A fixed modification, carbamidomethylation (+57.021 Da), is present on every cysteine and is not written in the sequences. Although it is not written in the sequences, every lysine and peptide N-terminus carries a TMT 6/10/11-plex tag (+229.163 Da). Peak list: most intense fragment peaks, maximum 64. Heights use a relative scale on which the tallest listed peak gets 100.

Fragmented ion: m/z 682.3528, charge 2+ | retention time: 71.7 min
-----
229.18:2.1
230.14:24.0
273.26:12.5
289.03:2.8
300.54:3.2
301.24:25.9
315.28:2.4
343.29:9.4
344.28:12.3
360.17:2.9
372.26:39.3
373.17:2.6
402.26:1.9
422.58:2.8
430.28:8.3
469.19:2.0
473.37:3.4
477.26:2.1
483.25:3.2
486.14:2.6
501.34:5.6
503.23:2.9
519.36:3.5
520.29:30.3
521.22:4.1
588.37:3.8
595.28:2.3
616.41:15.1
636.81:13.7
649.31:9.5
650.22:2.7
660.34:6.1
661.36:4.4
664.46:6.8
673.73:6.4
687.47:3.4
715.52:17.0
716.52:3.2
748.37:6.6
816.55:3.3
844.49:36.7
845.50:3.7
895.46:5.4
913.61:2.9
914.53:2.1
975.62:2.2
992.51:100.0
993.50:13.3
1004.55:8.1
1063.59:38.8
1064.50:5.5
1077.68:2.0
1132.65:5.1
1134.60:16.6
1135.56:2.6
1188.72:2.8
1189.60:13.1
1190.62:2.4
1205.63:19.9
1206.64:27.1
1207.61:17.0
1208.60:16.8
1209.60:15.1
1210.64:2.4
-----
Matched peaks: a1 (273.26) | b1 (301.24) | y3-NH3 (343.29) | a2 (344.28) | y3 (360.17) | b2 (372.26) | b2+i (373.17) | b3 (469.19) | y4-NH3 (503.23) | y4 (520.29) | y4+i (521.22) | a4 (588.37) | b4 (616.41) | y5 (649.31) | y5+i (650.22) | a5 (687.47) | b5 (715.52) | b5+i (716.52) | y6 (748.37) | a6 (816.55) | b6 (844.49) | b6+i (845.50) | y7 (895.46) | y8 (992.51) | y8+i (993.50) | b7 (1004.55) | y9 (1063.59) | y9+i (1064.50) | b8 (1132.65) | b9 (1189.60) | b9+i (1190.62)
Peptide call: AAPFVECQGR (secure)
Mods: only the fixed ones
Calculated monoisotopic mass: 1362.6917 Da
Source protein: Collagen alpha-4(IV) chain (Col4a4, Q9QZR9)
Location: 1620-1629
Order not shown by the fragments: none

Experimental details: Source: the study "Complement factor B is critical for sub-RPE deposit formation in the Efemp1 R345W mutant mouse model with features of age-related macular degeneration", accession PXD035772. Organism: Mus musculus. Cleavage enzyme: trypsin. Acquisition: CID on Orbitrap Fusion Lumos. Expect fragment mass errors of up to 0.5 m/z.